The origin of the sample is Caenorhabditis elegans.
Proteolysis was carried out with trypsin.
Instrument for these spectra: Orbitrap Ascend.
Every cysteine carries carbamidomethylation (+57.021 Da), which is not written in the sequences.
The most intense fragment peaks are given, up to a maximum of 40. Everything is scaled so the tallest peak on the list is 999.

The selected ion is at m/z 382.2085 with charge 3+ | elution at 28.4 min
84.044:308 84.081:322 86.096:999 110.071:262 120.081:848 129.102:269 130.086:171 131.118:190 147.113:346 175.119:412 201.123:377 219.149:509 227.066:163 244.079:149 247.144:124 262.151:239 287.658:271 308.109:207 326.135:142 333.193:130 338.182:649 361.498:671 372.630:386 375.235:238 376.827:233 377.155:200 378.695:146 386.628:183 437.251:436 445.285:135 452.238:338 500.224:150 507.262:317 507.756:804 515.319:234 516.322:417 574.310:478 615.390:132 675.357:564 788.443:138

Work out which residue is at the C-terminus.
That is arginine (R).

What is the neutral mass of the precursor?
1143.604 Da, where the mass equals 3 times (m/z − 1.00728).

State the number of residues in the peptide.
The peptide is 9 residues long.

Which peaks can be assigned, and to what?
175.119 (y1); 338.182 (y2); 437.251 (y3); 574.310 (y4); 287.658 (y4^2); 675.357 (y5); 788.443 (y6); 452.238 (y7^2); 507.262 (y8-H2O^2); 507.756 (y8-NH3^2); 84.044 (Imm-Q-NH3); 86.096 (Imm-L/I); 110.071 (Imm-H)

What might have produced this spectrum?
LQDITHVYR
Estimated confidence: secure, 99%

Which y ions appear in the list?
y1, y2, y3, y4, y5, y6 and y7.

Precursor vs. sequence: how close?
The calculated m/z is 382.2085, so the error is 0.0 ppm.

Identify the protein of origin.
Condensin complex subunit 1 (dpy-28, Q9U2M1), residues 377 to 385.